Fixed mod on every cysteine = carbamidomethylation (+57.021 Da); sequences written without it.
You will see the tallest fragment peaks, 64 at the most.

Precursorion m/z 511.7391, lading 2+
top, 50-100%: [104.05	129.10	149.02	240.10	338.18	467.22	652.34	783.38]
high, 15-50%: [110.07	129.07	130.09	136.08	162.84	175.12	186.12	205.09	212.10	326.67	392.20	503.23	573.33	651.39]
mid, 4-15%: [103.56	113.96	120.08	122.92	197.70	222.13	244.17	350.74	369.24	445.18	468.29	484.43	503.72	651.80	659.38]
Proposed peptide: (pyro)-QQMGKEYR
How sure: secure, 99%
Monoisotopic mass: 1021.4651 Da
Mass error: -1.4 ppm
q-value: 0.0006
Protein: 14-3-3 protein beta/alpha (YWHAB, P31946)
Position in protein: 78-85
Organism: Homo sapiens
Fragment assignments: 175.12 [y1 +R], 338.18 [y2 +Y], 467.22 [y3 +E], 652.34 [y5 +GK], 326.67 [y5^2], 783.38 [y6 +M], 392.20 [y6^2], 240.10 [b2 +(pyro)-QQ], 212.10 [a2], 503.23 [precursor-NH3^2], 186.12 [internal GK], 104.05 [Imm-M], 136.08 [Imm-Y]

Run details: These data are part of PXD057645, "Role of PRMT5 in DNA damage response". The analysed material came from Homo sapiens. Conditions of this sample: treatment: untreated. Protein digestion was performed with trypsin. The instrument was Orbitrap Exploris 240, and the fragmentation method was HCD.